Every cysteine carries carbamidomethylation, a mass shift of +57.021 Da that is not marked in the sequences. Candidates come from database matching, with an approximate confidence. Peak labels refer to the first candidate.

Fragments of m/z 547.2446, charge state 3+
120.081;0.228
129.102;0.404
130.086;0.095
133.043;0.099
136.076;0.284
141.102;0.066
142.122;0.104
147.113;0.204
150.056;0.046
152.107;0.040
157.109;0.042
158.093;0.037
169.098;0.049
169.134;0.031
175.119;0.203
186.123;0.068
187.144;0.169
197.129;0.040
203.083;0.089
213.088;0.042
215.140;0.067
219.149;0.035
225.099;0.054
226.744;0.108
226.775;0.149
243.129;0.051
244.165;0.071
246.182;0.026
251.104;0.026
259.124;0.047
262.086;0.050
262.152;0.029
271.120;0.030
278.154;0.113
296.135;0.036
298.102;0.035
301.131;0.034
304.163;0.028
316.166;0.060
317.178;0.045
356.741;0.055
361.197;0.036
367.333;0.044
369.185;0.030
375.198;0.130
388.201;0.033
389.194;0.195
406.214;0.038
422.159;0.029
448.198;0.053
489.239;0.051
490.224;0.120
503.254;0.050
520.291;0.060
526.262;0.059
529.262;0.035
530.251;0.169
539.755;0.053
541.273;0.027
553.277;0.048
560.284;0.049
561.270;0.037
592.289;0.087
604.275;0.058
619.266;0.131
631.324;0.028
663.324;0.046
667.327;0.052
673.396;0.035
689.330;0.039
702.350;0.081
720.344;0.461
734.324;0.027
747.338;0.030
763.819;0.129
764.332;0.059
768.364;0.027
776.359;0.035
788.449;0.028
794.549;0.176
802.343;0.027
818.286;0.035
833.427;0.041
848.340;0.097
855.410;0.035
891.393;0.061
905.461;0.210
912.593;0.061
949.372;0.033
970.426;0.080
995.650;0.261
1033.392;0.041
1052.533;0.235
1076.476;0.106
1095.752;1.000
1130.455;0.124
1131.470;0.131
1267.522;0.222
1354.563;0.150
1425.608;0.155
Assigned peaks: 147.11 [y1 +K]; 278.15 [y2 +M]; 406.21 [y3 +Q]; 553.28 [y4 +F]; 667.33 [y5 +N]; 768.36 [y6 +T]; 855.41 [y7 +S]; 970.43 [y8 +D]; 1130.46 [y9 +C]; 1267.52 [y10 +H]; 1354.56 [y11 +S]; 1425.61 [y12 +A]; 763.82 [y13++ +T]; 215.14 [b2 +LT]; 129.10 [y1-H2O]; 130.09 [y1-NH3]; 388.20 [y3-H2O]; 197.13 [b2-H2O]; 187.14 [a2]; 296.14 [ASH internal]; 120.08 [immonium F]; 133.04 [immonium C(cam)]
Sequence: LTASHCDSTNFQMK
Confidence: 0.99
Chemical formula: C67H106N20O24S2
Precursor mass error: -0.6 ppm
Share of listed intensity explained: 27%
Precursor neutral mass: 1638.712 Da
Peptide ends: one end was not made by the enzyme
Residues the ladder does not order: none

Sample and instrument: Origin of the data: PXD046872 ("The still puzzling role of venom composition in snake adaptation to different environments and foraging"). Venoms from five sympatric pit viper species (Bothrocophias hyoprora, Bothrops taeniatus, Bothrops bilineatus smaragdinus, Bothrops brazili, Bothrops atrox) collected in the wild in the Amazon rainforest were compared. The aim was to see whether venom composition relates to arboreal versus terrestrial habitat or to species dispersal. Venom gland transcriptomes served as the database for shotgun proteomics of venoms pooled per species, each injected three times. The sample: material: venom (pooled per species); extract: in-solution tryptic digest (FASP); setting: wild-caught, Amazon rainforest. Cleaved with trypsin. The mass spectrometer was Orbitrap Exploris 480.